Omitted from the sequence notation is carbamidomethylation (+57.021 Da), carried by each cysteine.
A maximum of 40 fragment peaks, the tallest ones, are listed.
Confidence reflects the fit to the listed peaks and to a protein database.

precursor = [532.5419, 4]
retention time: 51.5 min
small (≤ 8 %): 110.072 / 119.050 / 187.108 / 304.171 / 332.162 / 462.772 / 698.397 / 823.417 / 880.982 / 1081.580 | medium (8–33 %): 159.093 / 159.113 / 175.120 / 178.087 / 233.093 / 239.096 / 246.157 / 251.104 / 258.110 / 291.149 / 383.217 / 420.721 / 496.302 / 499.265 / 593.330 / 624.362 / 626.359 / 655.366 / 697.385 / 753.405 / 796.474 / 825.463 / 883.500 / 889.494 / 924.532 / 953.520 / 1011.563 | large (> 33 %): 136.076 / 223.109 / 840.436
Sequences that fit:
1) YSVALRNLEQISEQIHAR - 99%
Formula: C92H151N29O29
Monoisotopic mass: 2126.1232 Da
Backbone bonds with an ion: 12 of 17
Protein match: SH3 domain-binding protein 5-like (SH3BP5L, Q7L8J4)
Protein's organism: Homo sapiens
Assignments:
m/z 110.07: imm. H
m/z 136.08: imm. Y
m/z 159.11: int. SV-28
m/z 175.12: y1
m/z 187.11: int. SV
m/z 223.11: a2
m/z 233.09: b2-18
m/z 246.16: y2
m/z 251.10: b2
m/z 258.11: int. EQ
m/z 304.17: y5-17(2+)
m/z 332.16: b3-18
m/z 383.22: y3
m/z 420.72: y7(2+)
m/z 496.30: y4
m/z 593.33: y15(3+)
m/z 624.36: y5
m/z 626.36: y16(3+)
m/z 655.37: y17(3+)
m/z 753.41: y6
m/z 823.42: y7-17
m/z 840.44: y7
m/z 880.98: y15-17(2+)
m/z 889.49: y15(2+)
m/z 953.52: y8
m/z 1081.58: y9

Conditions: Sample species: Homo sapiens. The digesting enzyme was trypsin. Precursors were fragmented using HCD.